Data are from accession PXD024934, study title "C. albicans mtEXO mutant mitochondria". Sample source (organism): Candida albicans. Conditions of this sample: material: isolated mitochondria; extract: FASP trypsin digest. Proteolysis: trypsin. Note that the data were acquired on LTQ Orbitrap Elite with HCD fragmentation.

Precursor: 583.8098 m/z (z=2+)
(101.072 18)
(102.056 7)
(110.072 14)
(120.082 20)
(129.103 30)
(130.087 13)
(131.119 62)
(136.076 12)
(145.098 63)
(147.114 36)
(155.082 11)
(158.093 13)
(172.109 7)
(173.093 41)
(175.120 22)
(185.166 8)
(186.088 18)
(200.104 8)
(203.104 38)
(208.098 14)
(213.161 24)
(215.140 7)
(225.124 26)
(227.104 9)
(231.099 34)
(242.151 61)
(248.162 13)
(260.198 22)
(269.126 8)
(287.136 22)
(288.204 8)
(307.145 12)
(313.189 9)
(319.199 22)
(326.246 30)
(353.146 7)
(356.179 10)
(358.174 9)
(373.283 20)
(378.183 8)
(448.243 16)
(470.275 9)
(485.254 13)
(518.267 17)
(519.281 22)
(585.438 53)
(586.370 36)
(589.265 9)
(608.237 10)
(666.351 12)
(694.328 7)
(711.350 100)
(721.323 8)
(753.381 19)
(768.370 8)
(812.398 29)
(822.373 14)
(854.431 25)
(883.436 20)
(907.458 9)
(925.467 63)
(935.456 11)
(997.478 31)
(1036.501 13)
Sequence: IQATSFAEATK
Certainty: near certain, 99%
Explained intensity: 33% | Source protein: Protein channel (TOM70, Q59LZ5) | Protein positions: 594-604 | Residues whose order the peaks leave open: I1-Q2
Fragment assignments:
- 147.114: y1 +K
- 248.162: y2 +T
- 319.199: y3 +A
- 448.243: y4 +E
- 519.281: y5 +A
- 666.351: y6 +F
- 753.381: y7 +S
- 854.431: y8 +T
- 925.467: y9 +A
- 242.151: b2 +IQ
- 313.189: b3 +A
- 129.103: y1-H2O
- 130.087: y1-NH3
- 907.458: y9-H2O
- 1036.501: y10-NH3
- 518.267: y10-H2O++
- 225.124: b2-NH3
- 101.072: imm Q
- 102.056: imm E
- 120.082: imm F